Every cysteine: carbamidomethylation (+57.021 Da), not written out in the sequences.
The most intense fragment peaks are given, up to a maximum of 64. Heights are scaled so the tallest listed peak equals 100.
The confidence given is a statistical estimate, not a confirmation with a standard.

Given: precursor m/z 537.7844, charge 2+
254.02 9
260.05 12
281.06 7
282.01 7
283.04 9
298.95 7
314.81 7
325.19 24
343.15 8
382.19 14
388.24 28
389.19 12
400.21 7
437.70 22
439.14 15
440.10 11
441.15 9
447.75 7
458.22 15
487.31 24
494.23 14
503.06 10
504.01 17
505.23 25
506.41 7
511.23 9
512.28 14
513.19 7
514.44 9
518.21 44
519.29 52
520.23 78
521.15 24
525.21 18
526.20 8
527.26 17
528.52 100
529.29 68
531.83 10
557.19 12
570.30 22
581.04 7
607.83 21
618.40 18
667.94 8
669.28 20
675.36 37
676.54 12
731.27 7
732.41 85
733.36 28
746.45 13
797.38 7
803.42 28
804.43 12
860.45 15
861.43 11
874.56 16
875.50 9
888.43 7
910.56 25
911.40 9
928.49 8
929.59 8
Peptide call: EAAAGGMVQLK
How sure: secure, 99%
Other candidates: none in contention
Modifications: none
Monoisotopic mass: 1073.5539 Da
Explained intensity: 46%
From protein: phosphoserine transaminase (KP509_36G002500, A0A8T2Q984)
Order not shown by the fragments: E1-A2
Fragment assignments: 528.52 = parent-H2O²⁺ | 732.41 = y7 | 675.36 = y6 | 733.36 = y7 iso1 | 803.42 = y8 | 388.24 = y3 | 325.19 = b4-H2O | 487.31 = y4 | 437.70 = y9²⁺ | 570.30 = b7-H2O | 669.28 = b8-H2O | 618.40 = y5 | 874.56 = y9 | 439.14 = b6-H2O | 382.19 = b5-H2O | 676.54 = y6 iso1 | 260.05 = y2 | 804.43 = y8 iso1 | 254.02 = b3-H2O | 875.50 = y9 iso1 | 928.49 = b10 | 343.15 = b4 | 400.21 = b5 | 797.38 = b9-H2O

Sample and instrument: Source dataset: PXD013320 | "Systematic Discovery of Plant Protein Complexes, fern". Derived from Ceratopteris richardii. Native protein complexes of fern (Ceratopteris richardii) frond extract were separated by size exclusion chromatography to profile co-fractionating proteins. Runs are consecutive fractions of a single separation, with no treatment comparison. Sample conditions: run type: fraction series; material: frond extract; extract: native extract, size exclusion chromatography. The enzyme used for digestion was trypsin. The instrument was Orbitrap Fusion. The fragment scans are low resolution (about ±0.5 m/z).